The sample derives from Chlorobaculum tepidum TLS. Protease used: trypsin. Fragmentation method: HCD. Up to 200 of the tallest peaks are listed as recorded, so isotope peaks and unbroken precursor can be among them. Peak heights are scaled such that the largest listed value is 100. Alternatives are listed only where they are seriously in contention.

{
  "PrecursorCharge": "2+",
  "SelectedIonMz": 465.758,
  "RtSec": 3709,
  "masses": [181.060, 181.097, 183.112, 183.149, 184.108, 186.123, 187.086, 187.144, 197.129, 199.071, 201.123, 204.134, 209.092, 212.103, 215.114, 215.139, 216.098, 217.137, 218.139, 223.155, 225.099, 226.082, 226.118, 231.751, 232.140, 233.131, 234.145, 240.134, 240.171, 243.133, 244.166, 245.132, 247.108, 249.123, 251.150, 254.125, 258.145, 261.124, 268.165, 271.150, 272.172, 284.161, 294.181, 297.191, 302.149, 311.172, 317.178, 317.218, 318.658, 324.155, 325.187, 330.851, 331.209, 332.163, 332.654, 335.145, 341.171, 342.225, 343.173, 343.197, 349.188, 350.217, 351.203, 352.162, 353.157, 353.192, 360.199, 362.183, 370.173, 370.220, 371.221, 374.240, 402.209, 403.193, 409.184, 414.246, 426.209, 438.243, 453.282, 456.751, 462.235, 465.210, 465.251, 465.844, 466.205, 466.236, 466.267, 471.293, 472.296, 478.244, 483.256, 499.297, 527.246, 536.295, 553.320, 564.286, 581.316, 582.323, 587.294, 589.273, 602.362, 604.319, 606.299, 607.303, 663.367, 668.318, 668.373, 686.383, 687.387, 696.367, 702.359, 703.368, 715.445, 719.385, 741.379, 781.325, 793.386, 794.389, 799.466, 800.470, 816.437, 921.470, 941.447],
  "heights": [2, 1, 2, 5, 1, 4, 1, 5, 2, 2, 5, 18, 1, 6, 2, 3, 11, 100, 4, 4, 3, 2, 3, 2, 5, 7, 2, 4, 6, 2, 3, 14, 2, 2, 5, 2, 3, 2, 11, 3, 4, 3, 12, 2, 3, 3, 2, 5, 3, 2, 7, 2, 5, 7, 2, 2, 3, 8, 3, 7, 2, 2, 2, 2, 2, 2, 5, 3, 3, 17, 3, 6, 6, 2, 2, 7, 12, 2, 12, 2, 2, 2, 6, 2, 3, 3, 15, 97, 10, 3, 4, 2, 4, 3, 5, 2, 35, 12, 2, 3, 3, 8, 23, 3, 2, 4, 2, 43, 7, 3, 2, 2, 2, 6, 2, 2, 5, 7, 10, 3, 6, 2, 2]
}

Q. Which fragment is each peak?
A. 204.134 is y(2), 317.218 is y(3), 374.240 is y(4), 471.293 is y(5), 686.383 is y(7), 799.466 is y(8), 245.132 is b(2), 332.163 is b(3), 186.123 is y(2)-H2O, 668.373 is y(7)-H2O, 217.137 is a(2), 456.751 is prec-H2O++, 183.112 is internal LS-H2O, 201.123 is internal LS, 216.098 is internal SQ, 226.118 is internal QP, 268.165 is internal PGI, 325.187 is internal PGIG, 370.173 is internal SQPG, 218.139 is a(2) iso1, 472.296 is y(5) iso1, 687.387 is y(7) iso1, 800.470 is y(8) iso1

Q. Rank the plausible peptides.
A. MLSQPGIGK
Estimated probability: 0.99

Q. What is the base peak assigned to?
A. m/z 217.137 is a(2): the first 2 residues (ML), charge 1+, minus CO.

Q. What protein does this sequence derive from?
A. Protein translocase subunit SecA (secA, Q8KD18), residues 352 to 360.